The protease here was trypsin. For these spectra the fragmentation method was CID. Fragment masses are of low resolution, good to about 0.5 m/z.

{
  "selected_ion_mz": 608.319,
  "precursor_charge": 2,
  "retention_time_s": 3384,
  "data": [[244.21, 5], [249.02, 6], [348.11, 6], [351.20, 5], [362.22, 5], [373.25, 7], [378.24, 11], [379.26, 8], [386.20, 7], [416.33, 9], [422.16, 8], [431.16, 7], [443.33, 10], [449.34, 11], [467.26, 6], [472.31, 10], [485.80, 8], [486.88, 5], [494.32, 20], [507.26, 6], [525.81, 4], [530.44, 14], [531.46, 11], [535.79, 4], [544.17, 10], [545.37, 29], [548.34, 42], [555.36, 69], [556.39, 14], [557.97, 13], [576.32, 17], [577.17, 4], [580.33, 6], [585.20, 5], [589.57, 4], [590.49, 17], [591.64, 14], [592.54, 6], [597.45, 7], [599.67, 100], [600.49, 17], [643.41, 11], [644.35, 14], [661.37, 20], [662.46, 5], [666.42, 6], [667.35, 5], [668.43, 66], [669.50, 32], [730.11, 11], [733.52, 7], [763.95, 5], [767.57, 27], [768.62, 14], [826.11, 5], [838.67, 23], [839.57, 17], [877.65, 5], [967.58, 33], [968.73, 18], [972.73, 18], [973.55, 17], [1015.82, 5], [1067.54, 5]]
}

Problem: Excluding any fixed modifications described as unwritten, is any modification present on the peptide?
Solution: Yes - oxidation on M2.

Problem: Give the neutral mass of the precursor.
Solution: Neutral mass: 1214.623 Da; formula: (m/z − 1.00728) × 2.

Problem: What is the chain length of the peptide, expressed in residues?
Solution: Its length is 11 residues.

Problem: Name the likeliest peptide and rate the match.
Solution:
- TM(ox)EAVLPDVPK	firm

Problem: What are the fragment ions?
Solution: 599.67 = prec-H2O 2+; 555.36 = y5; 668.43 = y6; 548.34 = b5; 967.58 = y9; 669.50 = y6 iso1; 767.57 = y7; 838.67 = y8; 661.37 = b6; 968.73 = y9 iso1; 556.39 = y5 iso1; 768.62 = y7 iso1; 557.97 = y10 2+; 378.24 = b3; 643.41 = b6-H2O; 449.34 = b4; 431.16 = b4-H2O; 244.21 = y2; 662.46 = b6 iso1

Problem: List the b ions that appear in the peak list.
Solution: b3, b4, b5 and b6.

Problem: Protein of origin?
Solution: Probable glycolate oxidase iron-sulfur subunit (glcF, P94534), residues 167 to 177.